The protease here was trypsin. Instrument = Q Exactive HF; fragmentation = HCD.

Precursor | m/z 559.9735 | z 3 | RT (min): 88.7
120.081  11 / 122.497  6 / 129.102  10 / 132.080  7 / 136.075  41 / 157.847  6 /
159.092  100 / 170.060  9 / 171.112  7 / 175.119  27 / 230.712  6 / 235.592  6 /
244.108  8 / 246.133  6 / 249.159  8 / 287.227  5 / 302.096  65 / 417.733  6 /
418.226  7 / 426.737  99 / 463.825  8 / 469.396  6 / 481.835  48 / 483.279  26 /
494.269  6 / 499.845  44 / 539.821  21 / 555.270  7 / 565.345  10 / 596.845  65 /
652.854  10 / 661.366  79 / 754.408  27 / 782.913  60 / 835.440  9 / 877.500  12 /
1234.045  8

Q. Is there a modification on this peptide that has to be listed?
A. No, none.

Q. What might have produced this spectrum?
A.
#1 LGWENLLPPRTPER | confident, 99%

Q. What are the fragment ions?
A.
159.092: imm. W
171.112: b2
175.119: y1
244.108: internal GW
417.733: y7-H2O^2
418.226: y7-NH3^2
426.737: y7^2
483.279: y8^2
539.821: y9^2
596.845: y10^2
652.854: y11-NH3^2
661.366: y11^2
754.408: y12^2
782.913: y13^2
835.440: y7-NH3

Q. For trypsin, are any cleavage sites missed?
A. 1 altogether: after R10.

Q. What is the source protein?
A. DUF1440 domain-containing protein (BSQ49_11075, A0A3S6QSF6, Liquorilactobacillus hordei), residues 27 to 40.